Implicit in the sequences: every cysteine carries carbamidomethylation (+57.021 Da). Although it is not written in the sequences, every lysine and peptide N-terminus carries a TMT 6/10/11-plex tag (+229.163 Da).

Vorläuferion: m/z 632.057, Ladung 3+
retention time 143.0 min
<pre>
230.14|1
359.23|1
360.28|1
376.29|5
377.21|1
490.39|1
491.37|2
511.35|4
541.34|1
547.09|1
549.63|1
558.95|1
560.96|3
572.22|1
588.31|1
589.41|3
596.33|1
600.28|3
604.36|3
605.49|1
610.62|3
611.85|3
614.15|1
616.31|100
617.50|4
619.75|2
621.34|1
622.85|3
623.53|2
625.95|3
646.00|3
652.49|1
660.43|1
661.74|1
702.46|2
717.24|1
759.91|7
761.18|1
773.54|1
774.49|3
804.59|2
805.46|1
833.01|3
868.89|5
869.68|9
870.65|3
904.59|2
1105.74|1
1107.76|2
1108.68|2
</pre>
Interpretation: FTKGEVGLLDK
Chance of being right: 90%
Modifications: only the fixed ones | Formula: C79[13C]12H151N16[15N]3O23 | Intensity explained: 12% | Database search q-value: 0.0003 | Species: Rattus norvegicus | Observed mass: 1893.149 Da | Residues the ladder does not order: F1-E5
Assignments: [(376.29, "y1"), (604.36, "y3"), (774.49, "y5"), (511.35, "b5++"), (560.96, "b6++"), (589.41, "b7++"), (646.00, "b8++"), (702.46, "b9++"), (605.49, "y3 isotope")]

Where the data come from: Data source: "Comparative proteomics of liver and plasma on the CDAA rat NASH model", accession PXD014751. In terms of species, the sample is from Rattus norvegicus. Experimental condition: strain: Han Wistar (RjHan:WI); time: 12 weeks on diet; diet: CDAA and CSAA animals mixed in one TMT plex. Proteolysis was carried out with trypsin. MS2 spectra: CID, acquired on Orbitrap Fusion Lumos. MS2 resolution: low (0.5 m/z tolerance).